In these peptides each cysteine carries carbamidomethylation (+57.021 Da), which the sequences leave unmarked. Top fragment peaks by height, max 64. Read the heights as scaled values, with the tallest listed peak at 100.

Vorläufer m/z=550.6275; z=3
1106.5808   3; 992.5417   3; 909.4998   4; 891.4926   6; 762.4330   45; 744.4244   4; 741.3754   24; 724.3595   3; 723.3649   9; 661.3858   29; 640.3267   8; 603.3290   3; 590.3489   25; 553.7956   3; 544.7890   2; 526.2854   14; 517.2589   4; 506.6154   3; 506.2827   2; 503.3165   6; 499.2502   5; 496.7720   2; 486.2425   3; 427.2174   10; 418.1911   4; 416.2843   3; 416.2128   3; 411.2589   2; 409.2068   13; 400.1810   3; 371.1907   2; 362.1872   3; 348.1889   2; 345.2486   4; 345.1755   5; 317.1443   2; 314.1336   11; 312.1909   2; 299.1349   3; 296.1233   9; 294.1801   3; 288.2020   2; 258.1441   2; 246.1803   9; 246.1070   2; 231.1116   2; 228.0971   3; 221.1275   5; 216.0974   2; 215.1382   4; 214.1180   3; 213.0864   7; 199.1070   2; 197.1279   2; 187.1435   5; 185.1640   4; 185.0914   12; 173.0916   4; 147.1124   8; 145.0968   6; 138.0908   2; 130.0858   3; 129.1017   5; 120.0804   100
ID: DPTLVNTFTASSAVVK
Confidence in the match: 99%
Mods: none
Calculated monoisotopic mass: 1648.8672 Da
Bonds covered: 14 of 15
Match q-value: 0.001
From protein: Uncharacterized protein (NVIE_016740, A0A060HS03)
Location: 220-235
Species: Nitrososphaera viennensis
Observed mass: 1648.861 Da
Termini: one end was not made by the enzyme
Residues whose order the peaks leave open: D1-P2
Peak assignments: 147.1124 = y1 | 246.1803 = y2 | 345.2486 = y3 | 416.2843 = y4 | 503.3165 = y5 | 590.3489 = y6 | 661.3858 = y7 | 762.4330 = y8 | 909.4998 = y9 | 213.0864 = b2 | 314.1336 = b3 | 427.2174 = b4 | 526.2854 = b5 | 640.3267 = b6 | 741.3754 = b7 | 129.1017 = y1-H2O | 130.0858 = y1-NH3 | 744.4244 = y8-H2O | 891.4926 = y9-H2O | 992.5417 = y10-H2O | 496.7720 = y10-H2O^2 | 1106.5808 = y11-H2O | 553.7956 = y11-H2O^2 | 603.3290 = y12-H2O^2 | 296.1233 = b3-H2O | 409.2068 = b4-H2O | 723.3649 = b7-H2O | 185.0914 = a2 | 145.0968 = int TA-CO | 173.0916 = int TA | 187.1435 = int TL-CO | 197.1279 = int TL-H2O | 199.1070 = int PT | 214.1180 = int VN | 215.1382 = int TL | 216.0974 = int NT | 228.0971 = int ASS-H2O | 246.1070 = int ASS | 258.1441 = int SAV | 294.1801 = int PTL-H2O | 312.1909 = int PTL | 317.1443 = int ASSA | 345.1755 = int SSAV | 411.2589 = int PTLV | 120.0804 = imm. F

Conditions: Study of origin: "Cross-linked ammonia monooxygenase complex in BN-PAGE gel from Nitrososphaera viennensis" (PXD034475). The origin of the sample is Nitrososphaera viennensis EN76. The sample: strain: EN76; material: membrane protein complex (ammonia monooxygenase band); treatment: DSSO cross-linking; medium: freshwater medium with ammonium chloride and pyruvate, continuous culture; extract: DDM membrane extract, BN-PAGE band 7. The protease here was trypsin. Recorded with HCD fragmentation (instrument: Q Exactive HF).